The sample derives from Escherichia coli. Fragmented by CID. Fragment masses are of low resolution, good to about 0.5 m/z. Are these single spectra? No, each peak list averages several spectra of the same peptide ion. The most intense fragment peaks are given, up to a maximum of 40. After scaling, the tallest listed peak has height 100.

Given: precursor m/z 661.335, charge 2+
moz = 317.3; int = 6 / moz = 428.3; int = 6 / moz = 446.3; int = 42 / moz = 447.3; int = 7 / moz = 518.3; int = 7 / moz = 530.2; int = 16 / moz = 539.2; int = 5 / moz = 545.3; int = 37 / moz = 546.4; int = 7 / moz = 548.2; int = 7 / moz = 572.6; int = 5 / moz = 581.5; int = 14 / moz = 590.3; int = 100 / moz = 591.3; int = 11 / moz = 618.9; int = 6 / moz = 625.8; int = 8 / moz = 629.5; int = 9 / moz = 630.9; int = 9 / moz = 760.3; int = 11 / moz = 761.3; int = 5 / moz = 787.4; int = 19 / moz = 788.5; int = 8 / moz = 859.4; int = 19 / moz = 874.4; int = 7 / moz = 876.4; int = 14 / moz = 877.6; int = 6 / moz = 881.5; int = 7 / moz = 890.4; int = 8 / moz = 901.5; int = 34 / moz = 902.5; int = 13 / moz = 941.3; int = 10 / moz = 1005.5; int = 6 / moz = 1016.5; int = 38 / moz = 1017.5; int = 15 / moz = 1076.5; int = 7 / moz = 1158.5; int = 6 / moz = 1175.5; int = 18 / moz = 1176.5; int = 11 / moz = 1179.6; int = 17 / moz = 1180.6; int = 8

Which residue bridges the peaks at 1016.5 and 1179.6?
The gap amounts to 163.1; the matching residue is tyrosine (Y) at residue mass 163.1.

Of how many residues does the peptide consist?
Length: 12 residues.

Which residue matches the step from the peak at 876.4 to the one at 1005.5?
They sit 129.1 apart, and that matches glutamate (E) (residue mass 129.0).

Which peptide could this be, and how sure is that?
AAYDNELVEAVK [99%]

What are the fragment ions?
317.3	y3
428.3	y4-H2O
446.3	y4
447.3	y4 iso1
518.3	b5-NH3
545.3	y5
546.4	y5 iso1
581.5	y10-H2O²⁺
590.3	y10²⁺
625.8	y11²⁺
760.3	b7-NH3
761.3	b7-NH3 iso1
787.4	y7
788.5	y7 iso1
859.4	b8-NH3
876.4	b8
877.6	b8 iso1
901.5	y8
902.5	y8 iso1
1005.5	b9
1016.5	y9
1017.5	y9 iso1
1076.5	b10
1158.5	b11-NH3
1175.5	b11
1176.5	b11 iso1
1179.6	y10
1180.6	y10 iso1

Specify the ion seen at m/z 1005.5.
The peak at m/z 1005.5 is assigned to b9, which represents the first 9 residues (AAYDNELVE), charge 1+.

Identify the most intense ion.
You are looking at y10²⁺ at m/z 590.3, which corresponds to the last 10 residues (YDNELVEAVK), charge 2+.

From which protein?
Probable L,D-transpeptidase YcbB (ycbB, P22525), residues 315 to 326.

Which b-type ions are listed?
b8, b9, b10 and b11.